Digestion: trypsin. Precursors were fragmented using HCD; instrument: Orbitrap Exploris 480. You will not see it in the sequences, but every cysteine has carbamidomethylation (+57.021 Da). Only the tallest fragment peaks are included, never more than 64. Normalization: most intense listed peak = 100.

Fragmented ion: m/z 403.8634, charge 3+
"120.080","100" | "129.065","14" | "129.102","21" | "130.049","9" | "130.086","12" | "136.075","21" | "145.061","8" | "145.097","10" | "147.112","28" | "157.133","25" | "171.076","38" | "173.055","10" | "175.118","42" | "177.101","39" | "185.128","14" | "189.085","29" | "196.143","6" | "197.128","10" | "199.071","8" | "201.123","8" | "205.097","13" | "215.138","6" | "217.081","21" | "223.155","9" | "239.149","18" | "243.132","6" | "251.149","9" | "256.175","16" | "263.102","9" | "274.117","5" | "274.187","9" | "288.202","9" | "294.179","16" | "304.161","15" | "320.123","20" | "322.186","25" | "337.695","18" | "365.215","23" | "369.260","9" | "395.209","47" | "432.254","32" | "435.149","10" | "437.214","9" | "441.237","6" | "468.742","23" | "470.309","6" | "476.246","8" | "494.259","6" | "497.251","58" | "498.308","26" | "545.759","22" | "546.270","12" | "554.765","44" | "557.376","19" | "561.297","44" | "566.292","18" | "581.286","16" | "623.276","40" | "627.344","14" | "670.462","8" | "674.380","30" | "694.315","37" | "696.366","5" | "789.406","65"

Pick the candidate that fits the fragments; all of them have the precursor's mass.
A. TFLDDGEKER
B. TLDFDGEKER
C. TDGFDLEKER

C, TDGFDLEKER. Matches among the b and y ions: 5 for A, 6 for B and 12 for C.

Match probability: 99%
Ion assignments: 120.080 = imm. F | 145.061 = int. DG-CO | 173.055 = int. DG | 175.118 = y1+ | 177.101 = int. GF-CO | 189.085 = a2+ | 199.071 = b2-H2O+ | 205.097 = int. GF | 215.138 = int. LE-CO | 217.081 = b2+ | 243.132 = int. LE | 263.102 = int. FD | 304.161 = y2+ | 320.123 = int. DGF | 337.695 = y5++ | 395.209 = y6++ | 432.254 = y3+ | 435.149 = int. DGFD | 468.742 = y7++ | 497.251 = y8++ | 545.759 = y9-H2O++ | 554.765 = y9++ | 561.297 = y4+ | 674.380 = y5+ | 789.406 = y6+